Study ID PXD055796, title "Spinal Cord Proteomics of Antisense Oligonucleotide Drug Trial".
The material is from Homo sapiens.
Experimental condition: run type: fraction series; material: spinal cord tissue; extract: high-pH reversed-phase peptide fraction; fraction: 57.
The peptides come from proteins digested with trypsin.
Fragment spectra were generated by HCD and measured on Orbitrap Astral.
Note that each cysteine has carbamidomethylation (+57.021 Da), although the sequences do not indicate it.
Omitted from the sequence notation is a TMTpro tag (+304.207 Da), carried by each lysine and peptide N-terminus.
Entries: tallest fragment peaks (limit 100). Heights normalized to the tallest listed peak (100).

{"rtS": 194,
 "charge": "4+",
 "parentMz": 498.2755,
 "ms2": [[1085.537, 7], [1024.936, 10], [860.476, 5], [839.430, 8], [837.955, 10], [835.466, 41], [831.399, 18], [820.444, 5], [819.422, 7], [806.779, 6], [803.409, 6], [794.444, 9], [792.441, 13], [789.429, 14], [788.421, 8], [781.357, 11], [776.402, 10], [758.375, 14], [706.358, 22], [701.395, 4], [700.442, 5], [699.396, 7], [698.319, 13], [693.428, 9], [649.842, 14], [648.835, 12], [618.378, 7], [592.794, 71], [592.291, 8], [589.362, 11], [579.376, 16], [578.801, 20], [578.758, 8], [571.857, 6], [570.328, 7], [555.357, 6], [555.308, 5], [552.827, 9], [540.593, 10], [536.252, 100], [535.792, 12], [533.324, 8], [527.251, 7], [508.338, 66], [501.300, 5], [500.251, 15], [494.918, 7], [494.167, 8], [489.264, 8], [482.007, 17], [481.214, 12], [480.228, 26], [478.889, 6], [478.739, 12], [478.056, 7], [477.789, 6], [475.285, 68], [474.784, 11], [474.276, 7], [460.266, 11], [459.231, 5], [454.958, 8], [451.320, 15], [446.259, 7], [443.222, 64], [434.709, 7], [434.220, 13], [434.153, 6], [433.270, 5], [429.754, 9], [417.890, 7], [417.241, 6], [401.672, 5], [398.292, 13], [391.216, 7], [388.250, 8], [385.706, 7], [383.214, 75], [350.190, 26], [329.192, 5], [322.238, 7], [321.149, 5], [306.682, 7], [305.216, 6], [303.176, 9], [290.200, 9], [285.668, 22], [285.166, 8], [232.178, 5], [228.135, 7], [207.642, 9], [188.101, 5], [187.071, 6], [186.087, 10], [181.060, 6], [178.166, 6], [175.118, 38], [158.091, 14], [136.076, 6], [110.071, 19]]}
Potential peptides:
  QHEADADLINAGK (secure)
Calculated mass: 1989.0776 Da | Precursor mass error: -2.4 ppm | Explained intensity: 34% | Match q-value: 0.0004 | Protein's organism: Homo sapiens | Observed mass: 1989.073 Da
Ions assigned: {"536.252": "b7++", "592.794": "b8++", "508.338": "y2", "443.222": "b5++", "350.190": "b3++", "285.668": "b2++", "706.358": "b10++", "110.071": "immonium H", "579.376": "y3", "451.320": "y1", "434.220": "b5-H2O++", "478.739": "b6++", "385.706": "b4++", "570.328": "b2", "434.709": "b5-NH3++", "527.251": "b7-H2O++", "433.270": "b1"}